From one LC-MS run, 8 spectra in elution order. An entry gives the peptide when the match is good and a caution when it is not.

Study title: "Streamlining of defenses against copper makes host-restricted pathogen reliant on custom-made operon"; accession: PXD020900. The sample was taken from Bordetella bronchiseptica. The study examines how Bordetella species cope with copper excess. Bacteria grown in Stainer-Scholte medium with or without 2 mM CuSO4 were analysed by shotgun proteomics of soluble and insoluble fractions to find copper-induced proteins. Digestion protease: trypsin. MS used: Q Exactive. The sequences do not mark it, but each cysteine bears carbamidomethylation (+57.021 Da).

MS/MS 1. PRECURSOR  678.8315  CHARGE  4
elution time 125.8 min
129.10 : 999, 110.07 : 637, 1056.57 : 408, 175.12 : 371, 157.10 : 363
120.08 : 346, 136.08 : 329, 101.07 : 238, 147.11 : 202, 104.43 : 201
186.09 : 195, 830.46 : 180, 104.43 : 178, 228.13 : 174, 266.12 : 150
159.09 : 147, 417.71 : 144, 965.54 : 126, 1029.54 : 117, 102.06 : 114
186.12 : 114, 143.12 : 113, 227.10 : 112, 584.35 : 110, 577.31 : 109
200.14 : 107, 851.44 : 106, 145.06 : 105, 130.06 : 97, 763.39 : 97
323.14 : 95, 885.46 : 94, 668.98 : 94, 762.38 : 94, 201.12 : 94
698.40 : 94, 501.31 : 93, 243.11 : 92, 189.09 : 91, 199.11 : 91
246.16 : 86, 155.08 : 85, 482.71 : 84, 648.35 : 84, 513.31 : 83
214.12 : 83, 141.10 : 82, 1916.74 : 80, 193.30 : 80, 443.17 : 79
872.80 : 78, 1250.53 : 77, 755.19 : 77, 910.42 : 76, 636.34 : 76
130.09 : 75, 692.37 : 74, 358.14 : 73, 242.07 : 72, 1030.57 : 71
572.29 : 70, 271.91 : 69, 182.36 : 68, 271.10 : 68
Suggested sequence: VGSDGGQVQWTHGKEDPGLNAAM[Oxidation]LAR isolated at M+2
P(correct): 0.60
Close rivals: another sequence or form (confidence 0.40)
Neutral mass: 2711.297 Da (M+2 peak)
Fragment assignments: 101.07 -> Imm-Q, 102.06 -> Imm-E, 110.07 -> Imm-H, 129.10 -> a2, 157.10 -> b2, 159.09 -> Imm-W, 175.12 -> y1, 243.11 -> internal GGQ, 246.16 -> y2, 513.31 -> y5-CH4SO, 577.31 -> y5, 584.35 -> y6-CH4SO, 648.35 -> y6, 965.54 -> y10-CH4SO, 1029.54 -> y10

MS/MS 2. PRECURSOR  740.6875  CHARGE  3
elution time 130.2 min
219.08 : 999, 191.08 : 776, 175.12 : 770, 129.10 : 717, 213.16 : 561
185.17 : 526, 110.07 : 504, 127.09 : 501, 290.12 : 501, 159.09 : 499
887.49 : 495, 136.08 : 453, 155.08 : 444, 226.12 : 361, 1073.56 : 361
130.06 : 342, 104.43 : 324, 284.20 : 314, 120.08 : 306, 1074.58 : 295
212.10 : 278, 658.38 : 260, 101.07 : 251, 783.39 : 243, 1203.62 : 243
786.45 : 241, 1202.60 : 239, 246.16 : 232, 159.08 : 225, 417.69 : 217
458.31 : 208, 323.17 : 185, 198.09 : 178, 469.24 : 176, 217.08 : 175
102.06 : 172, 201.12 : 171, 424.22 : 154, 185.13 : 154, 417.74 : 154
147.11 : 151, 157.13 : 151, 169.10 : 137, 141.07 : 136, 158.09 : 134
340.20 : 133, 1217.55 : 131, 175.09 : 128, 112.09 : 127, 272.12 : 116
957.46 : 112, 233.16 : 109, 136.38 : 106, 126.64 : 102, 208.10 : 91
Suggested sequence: M[Oxidation]AASADDPNKEWTQAELVAR isolated at M+1
P(correct): 0.98
Bond coverage: 10 of 19
Species: Bordetella bronchiseptica
Neutral mass: 2219.041 Da (M+1 peak)
Residues whose order the peaks leave open: M1-A2, S4-K10, A15-E16, L17-V18
Fragment assignments: 101.07 -> Imm-Q, 102.06 -> Imm-E, 112.09 -> Imm-R-NH3, 155.08 -> b2-CH4SO, 158.09 -> y1-NH3, 159.09 -> Imm-W, 175.12 -> y1, 191.08 -> a2, 219.08 -> b2, 226.12 -> b3-CH4SO, 246.16 -> y2, 284.20 -> internal LVA, 290.12 -> b3, 340.20 -> internal PNK, 458.31 -> y4, 469.24 -> internal PNKE, 658.38 -> y6, 786.45 -> y7, 887.49 -> y8, 1073.56 -> y9, 1202.60 -> y10, 1203.62 -> y10 iso1

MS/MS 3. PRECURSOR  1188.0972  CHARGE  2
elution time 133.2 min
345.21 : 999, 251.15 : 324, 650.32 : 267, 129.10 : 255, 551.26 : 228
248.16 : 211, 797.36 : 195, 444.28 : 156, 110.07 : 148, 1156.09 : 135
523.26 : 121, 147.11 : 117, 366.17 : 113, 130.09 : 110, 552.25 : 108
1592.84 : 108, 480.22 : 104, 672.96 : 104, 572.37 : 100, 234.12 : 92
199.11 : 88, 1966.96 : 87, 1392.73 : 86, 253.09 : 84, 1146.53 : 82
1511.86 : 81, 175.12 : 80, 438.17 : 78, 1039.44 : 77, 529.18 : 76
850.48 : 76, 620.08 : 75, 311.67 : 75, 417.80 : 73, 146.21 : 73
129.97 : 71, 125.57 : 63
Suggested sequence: LHDNAVM[Oxidation]GQGPLQFYDKVPTK isolated at M+1
P(correct): 0.99
Bond coverage: 13 of 20
Species: Bordetella bronchiseptica
Neutral mass: 2374.180 Da (M+1 peak)
Residues whose order the peaks leave open: L1-H2, G8-Q9, P11-D16
Fragment assignments: 110.07 -> Imm-H, 129.10 -> y1-H2O, 130.09 -> y1-NH3, 147.11 -> y1, 199.11 -> internal PT, 248.16 -> y2, 251.15 -> b2, 253.09 -> internal HD, 345.21 -> y3, 366.17 -> b3, 438.17 -> internal HDNA, 444.28 -> y4, 480.22 -> b4, 523.26 -> a5, 551.26 -> b5, 572.37 -> y5, 650.32 -> b6, 797.36 -> b7, 1039.44 -> b10, 1392.73 -> y12

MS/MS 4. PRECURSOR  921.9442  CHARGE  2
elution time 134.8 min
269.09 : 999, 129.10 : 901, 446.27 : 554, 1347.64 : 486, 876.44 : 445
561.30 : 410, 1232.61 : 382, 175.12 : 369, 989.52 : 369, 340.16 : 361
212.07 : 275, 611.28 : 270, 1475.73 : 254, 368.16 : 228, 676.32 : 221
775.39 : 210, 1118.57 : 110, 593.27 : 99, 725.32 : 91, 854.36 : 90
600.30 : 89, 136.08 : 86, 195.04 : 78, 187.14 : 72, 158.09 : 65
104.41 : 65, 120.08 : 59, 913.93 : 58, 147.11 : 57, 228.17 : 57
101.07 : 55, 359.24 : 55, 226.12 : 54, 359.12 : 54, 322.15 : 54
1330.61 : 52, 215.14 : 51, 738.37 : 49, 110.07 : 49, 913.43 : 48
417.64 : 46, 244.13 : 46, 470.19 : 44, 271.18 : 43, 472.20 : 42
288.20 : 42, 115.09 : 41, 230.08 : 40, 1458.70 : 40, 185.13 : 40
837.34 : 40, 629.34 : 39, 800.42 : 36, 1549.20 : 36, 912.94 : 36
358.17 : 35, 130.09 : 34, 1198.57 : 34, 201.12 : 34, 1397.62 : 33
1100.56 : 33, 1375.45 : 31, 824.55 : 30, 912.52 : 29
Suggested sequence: N[Ammonia-loss]NGVKDNELTVDDSALR
P(correct): 0.35
Close rivals: NN[Ammonia-loss]GVKDNELTVDDSALR (confidence 0.35); another sequence or form (confidence 0.30)
The site of the modification is ambiguous.
Neutral mass: 1841.874 Da
Fragment assignments, taking the likeliest candidate: 158.09 -> y1-NH3, 175.12 -> y1, 185.13 -> internal AL, 187.14 -> internal LT-CO, 195.04 -> b2-NH3, 201.12 -> internal TV, 212.07 -> b2, 215.14 -> internal LT, 228.17 -> internal VK, 230.08 -> internal DN, 244.13 -> internal KD, 269.09 -> b3, 271.18 -> y2-NH3, 288.20 -> y2, 340.16 -> a4, 358.17 -> internal KDN, 359.12 -> internal DNE, 359.24 -> y3, 368.16 -> b4, 446.27 -> y4, 472.20 -> internal DNEL, 561.30 -> y5, 593.27 -> b6-H2O, 611.28 -> b6, 676.32 -> y6, 725.32 -> b7, 738.37 -> y13(2+), 775.39 -> y7, 837.34 -> b8-NH3, 854.36 -> b8, 876.44 -> y8, 912.94 -> prec-H2O(2+), 913.43 -> prec-NH3(2+), 989.52 -> y9, 1100.56 -> y10-H2O, 1118.57 -> y10, 1232.61 -> y11, 1330.61 -> y12-NH3, 1347.64 -> y12, 1397.62 -> b13, 1458.70 -> y13-NH3, 1475.73 -> y13

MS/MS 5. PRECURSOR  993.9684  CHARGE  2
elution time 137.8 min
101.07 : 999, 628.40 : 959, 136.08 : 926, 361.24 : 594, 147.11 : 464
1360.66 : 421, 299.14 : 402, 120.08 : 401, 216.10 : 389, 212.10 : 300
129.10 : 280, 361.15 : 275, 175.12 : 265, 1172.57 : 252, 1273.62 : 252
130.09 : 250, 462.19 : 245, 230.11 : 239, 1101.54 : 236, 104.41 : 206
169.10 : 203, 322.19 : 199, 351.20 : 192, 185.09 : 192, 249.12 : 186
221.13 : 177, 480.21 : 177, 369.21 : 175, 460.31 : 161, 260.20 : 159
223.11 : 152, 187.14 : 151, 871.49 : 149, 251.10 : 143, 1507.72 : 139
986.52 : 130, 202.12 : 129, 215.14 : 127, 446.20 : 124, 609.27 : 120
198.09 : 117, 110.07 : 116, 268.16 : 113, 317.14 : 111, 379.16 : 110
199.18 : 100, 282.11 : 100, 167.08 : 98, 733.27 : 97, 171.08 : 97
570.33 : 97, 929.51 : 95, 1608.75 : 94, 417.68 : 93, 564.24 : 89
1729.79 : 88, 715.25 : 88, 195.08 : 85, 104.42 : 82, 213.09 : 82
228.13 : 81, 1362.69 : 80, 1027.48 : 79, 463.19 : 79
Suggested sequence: YSQTFSTADDN[Deamidated]QPAVTIK
P(correct): 0.60
Close rivals: YSQTFSTADDNQ[Deamidated]PAVTIK (confidence 0.40)
The site of the modification is ambiguous.
Species: Bordetella bronchiseptica
Neutral mass: 1985.922 Da
Fragment assignments, taking the likeliest candidate: 101.07 -> Imm-Q, 120.08 -> Imm-F, 129.10 -> y1-H2O, 130.09 -> y1-NH3, 136.08 -> Imm-Y, 147.11 -> y1, 169.10 -> internal PA, 187.14 -> internal TI-CO, 198.09 -> internal SQ-H2O, 202.12 -> internal QT-CO, 212.10 -> internal QT-H2O, 215.14 -> internal TI, 216.10 -> internal SQ, 221.13 -> internal TF-CO, 223.11 -> a2, 230.11 -> internal QT, 249.12 -> internal TF, 251.10 -> b2, 260.20 -> y2, 268.16 -> internal PAV, 299.14 -> internal SQT-H2O, 317.14 -> internal SQT, 361.15 -> b3-H2O, 361.24 -> y3, 369.21 -> internal PAVT, 379.16 -> b3, 460.31 -> y4, 462.19 -> b4-H2O, 480.21 -> b4, 609.27 -> b5-H2O, 628.40 -> y6, 871.49 -> y8, 986.52 -> y9, 1101.54 -> y10, 1172.57 -> y11, 1273.62 -> y12, 1360.66 -> y13, 1507.72 -> y14

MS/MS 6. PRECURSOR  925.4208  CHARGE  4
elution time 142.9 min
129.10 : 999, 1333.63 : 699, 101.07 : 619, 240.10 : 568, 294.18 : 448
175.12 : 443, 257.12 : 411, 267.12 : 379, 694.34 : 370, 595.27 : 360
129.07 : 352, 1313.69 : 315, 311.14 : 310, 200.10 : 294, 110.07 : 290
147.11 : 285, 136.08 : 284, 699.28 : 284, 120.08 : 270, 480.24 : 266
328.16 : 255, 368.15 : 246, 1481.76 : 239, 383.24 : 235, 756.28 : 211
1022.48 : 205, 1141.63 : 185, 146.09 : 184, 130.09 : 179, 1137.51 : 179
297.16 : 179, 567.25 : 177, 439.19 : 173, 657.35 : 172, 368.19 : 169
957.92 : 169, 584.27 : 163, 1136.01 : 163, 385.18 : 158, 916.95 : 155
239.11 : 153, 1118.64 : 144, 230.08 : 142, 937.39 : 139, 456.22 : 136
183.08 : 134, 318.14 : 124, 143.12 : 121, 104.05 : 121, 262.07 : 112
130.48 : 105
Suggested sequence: MYADM[Oxidation]QAQQQAQQQQAADNAKPVDDNVVDADFK isolated at M+1
P(correct): 0.55
Close rivals: M[Oxidation]YADMQAQQQAQQQQAADNAKPVDDNVVDADFK isolated at M+1 (confidence 0.30); another sequence or form (confidence 0.15)
The site of the modification is ambiguous.
Species: Bordetella bronchiseptica
Neutral mass: 3697.654 Da (M+1 peak)
Fragment assignments, taking the likeliest candidate: 101.07 -> Imm-Q, 104.05 -> Imm-M, 120.08 -> Imm-F, 129.10 -> y1-H2O, 130.09 -> y1-NH3, 136.08 -> Imm-Y, 147.11 -> y1, 267.12 -> a2, 294.18 -> y2, 328.16 -> internal QAQ, 385.18 -> internal QQQ, 456.22 -> internal QAQQ, 480.24 -> y4, 595.27 -> y5, 694.34 -> y6, 756.28 -> b6, 916.95 -> y17(2+), 1022.48 -> y9, 1137.51 -> y10, 1333.63 -> y12

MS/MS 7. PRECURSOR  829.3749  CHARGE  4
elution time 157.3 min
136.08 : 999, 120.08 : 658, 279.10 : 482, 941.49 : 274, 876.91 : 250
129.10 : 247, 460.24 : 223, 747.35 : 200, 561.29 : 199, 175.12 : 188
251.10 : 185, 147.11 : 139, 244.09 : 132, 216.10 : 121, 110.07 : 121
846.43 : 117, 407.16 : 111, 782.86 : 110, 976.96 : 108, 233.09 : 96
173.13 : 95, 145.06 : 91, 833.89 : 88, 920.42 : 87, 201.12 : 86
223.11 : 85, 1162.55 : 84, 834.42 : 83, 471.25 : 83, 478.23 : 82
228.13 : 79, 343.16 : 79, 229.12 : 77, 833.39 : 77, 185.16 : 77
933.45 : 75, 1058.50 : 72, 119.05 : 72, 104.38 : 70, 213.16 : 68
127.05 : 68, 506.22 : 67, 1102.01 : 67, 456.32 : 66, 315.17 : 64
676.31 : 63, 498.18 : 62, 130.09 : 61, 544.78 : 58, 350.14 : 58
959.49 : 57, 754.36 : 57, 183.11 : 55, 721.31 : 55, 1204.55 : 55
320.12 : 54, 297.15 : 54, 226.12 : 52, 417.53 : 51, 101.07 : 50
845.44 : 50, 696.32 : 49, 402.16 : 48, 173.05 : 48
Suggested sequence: YDAGVSGAADGFSYSLSTGYGQSHGFNATNRR isolated at M+1
P(correct): 0.90
Bond coverage: 14 of 31
Species: Bordetella bronchiseptica
Neutral mass: 3313.470 Da (M+1 peak)
Residues whose order the peaks leave open: Y1-D2, S6-A8, A9-F12, Y20-R31
Fragment assignments: 101.07 -> Imm-Q, 110.07 -> Imm-H, 120.08 -> Imm-F, 127.05 -> internal SG-H2O, 136.08 -> Imm-Y, 145.06 -> internal SG, 173.05 -> internal DG, 173.13 -> internal SL-CO, 175.12 -> y1, 183.11 -> internal SL-H2O, 201.12 -> internal SL, 216.10 -> internal QS, 228.13 -> internal AGV, 244.09 -> internal DAG, 251.10 -> a2, 279.10 -> b2, 315.17 -> internal AGVS, 320.12 -> internal DGF, 343.16 -> internal DAGV, 350.14 -> b3, 407.16 -> b4, 478.23 -> a5, 506.22 -> b5, 721.31 -> b8, 754.36 -> y13(2+), 782.86 -> y14(2+), 833.39 -> y15(2+), 833.89 -> y15(2+) iso1, 876.91 -> y16(2+), 933.45 -> y17(2+), 976.96 -> y18(2+), 1058.50 -> y19(2+), 1102.01 -> y20(2+)

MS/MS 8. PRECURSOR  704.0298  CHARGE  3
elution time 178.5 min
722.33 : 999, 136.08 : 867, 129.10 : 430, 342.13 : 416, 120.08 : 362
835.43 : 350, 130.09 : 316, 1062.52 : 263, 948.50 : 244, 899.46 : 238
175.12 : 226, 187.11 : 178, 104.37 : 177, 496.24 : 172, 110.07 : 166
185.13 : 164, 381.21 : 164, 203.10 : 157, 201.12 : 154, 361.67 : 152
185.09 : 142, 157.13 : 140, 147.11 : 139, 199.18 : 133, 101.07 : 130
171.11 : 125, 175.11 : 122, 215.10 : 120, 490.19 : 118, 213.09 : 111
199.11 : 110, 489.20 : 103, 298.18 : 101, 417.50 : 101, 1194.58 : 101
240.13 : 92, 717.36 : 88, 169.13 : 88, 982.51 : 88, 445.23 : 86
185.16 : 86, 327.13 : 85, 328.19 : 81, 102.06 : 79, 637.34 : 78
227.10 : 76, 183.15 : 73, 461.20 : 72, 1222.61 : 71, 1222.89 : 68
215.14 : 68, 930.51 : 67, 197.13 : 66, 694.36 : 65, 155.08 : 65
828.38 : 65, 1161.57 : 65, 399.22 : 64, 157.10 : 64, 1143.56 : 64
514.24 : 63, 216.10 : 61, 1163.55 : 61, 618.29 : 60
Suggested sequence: TTLEKPDNYVILPEDFSK isolated at M+1
P(correct): 0.99
Bond coverage: 9 of 17
Species: Bordetella bronchiseptica
Neutral mass: 2109.068 Da (M+1 peak)
Residues whose order the peaks leave open: L3-E4, K5-N8, P13-E14, F16-S17
Fragment assignments: 102.06 -> Imm-E, 120.08 -> Imm-F, 129.10 -> y1-H2O, 130.09 -> y1-NH3, 136.08 -> Imm-Y, 147.11 -> y1, 175.11 -> a2, 185.09 -> b2-H2O, 197.13 -> internal TL-H2O, 199.11 -> internal PE-CO, 203.10 -> b2, 213.09 -> internal PD, 215.14 -> internal TL, 227.10 -> internal PE, 298.18 -> b3-H2O, 327.13 -> internal PDN, 342.13 -> internal PED, 361.67 -> y6(2+), 381.21 -> y3, 445.23 -> b4, 489.20 -> internal PEDF, 490.19 -> internal PDNY, 496.24 -> y4, 722.33 -> y6, 899.46 -> b8, 948.50 -> y8, 1062.52 -> b9, 1143.56 -> b10-H2O, 1161.57 -> b10